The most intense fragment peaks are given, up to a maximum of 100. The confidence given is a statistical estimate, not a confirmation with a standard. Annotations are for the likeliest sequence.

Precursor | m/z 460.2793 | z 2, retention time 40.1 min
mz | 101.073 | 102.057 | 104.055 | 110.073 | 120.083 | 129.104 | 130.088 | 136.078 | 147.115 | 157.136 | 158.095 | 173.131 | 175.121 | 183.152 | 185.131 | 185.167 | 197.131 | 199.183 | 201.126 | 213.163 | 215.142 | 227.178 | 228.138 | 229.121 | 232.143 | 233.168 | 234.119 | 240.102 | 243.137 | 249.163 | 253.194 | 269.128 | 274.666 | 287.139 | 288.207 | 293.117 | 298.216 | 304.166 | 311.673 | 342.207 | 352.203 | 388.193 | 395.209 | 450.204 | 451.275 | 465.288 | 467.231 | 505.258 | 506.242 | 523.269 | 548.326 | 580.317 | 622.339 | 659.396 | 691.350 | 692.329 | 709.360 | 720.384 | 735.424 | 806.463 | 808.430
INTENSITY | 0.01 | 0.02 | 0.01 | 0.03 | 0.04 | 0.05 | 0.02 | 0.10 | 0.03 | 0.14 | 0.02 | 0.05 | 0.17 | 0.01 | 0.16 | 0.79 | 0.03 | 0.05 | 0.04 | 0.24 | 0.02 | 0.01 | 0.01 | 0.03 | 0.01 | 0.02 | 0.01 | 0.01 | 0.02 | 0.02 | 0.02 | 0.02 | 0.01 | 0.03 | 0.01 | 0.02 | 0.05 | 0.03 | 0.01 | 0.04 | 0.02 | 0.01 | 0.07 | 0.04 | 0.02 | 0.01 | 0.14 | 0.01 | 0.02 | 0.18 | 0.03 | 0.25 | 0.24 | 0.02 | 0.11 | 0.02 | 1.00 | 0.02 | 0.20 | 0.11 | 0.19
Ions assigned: [(175.121, "y1 +R"), (395.209, "y3 +GY"), (523.269, "y4 +Q"), (622.339, "y5 +V"), (311.673, "y5^2"), (735.424, "y6 +I"), (806.463, "y7 +A"), (185.131, "b2 +LA"), (298.216, "b3 +I"), (158.095, "y1-17"), (505.258, "y4-18"), (506.242, "y4-17"), (157.136, "a2"), (451.275, "parent-18^2"), (101.073, "imm. Q"), (136.078, "imm. Y")]
Best match: LAIVQGYR
Match probability: 99%
Calculated mass: 918.5287 Da; Cleavages seen: 6 of 7; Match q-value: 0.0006; From protein: Aldo/keto reductase (RAK27_12590, A0AAW9KBF8); Protein positions: 39-46; Species: Carnobacterium maltaromaticum; Order not shown by the fragments: G6-Y7

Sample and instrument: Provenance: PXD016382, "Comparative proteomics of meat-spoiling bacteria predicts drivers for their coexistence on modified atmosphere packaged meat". Protein cleavage by trypsin. The instrument in this experiment was Q Exactive HF-X; ions were fragmented by HCD.